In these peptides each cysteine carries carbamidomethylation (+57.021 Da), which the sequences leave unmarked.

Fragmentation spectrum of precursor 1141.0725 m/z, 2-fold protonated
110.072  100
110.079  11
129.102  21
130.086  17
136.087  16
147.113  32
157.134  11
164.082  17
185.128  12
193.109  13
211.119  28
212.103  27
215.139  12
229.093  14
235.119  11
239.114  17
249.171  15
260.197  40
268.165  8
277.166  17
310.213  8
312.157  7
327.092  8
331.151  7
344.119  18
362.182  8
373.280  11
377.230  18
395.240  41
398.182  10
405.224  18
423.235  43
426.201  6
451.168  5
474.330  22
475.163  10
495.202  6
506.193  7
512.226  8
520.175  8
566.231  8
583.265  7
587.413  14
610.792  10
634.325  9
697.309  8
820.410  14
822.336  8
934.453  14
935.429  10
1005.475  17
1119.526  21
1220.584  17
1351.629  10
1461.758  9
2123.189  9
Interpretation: AITHPNWNANTMNNDLTLLK
Confidence: confident, 99%
PTMs: none | Monoisotopic mass: 2280.1321 Da | Error: -0.7 ppm | Protein's organism: Mus musculus
Fragment assignments: 110.07 imm. H | 129.10 y1-H2O | 130.09 y1-NH3 | 147.11 y1 | 157.13 a2 | 185.13 b2 | 211.12 internal TH-CO | 212.10 internal PN | 215.14 internal IT | 229.09 internal NN | 235.12 internal HP | 239.11 internal TH | 260.20 y2 | 268.17 b3-H2O | 344.12 internal NND | 373.28 y3 | 395.24 a4 | 398.18 internal PNW | 405.22 b4-H2O | 423.24 b4 | 474.33 y4 | 475.16 internal MNND | 512.23 internal PNWN | 583.27 internal PNWNA | 587.41 y5 | 610.79 b11++ | 634.33 b6 | 697.31 internal PNWNAN | 820.41 b7 | 934.45 b8 | 1119.53 b10 | 1220.58 b11 | 1351.63 b12

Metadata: This one is from Mus musculus. Sample details: material: small intestine-derived extracellular vesicles; treatment: high-fat diet; extract: ultracentrifugation and sucrose cushion EV pellet. Peptides were generated by digestion with trypsin. The mass spectrometer was Q Exactive HF.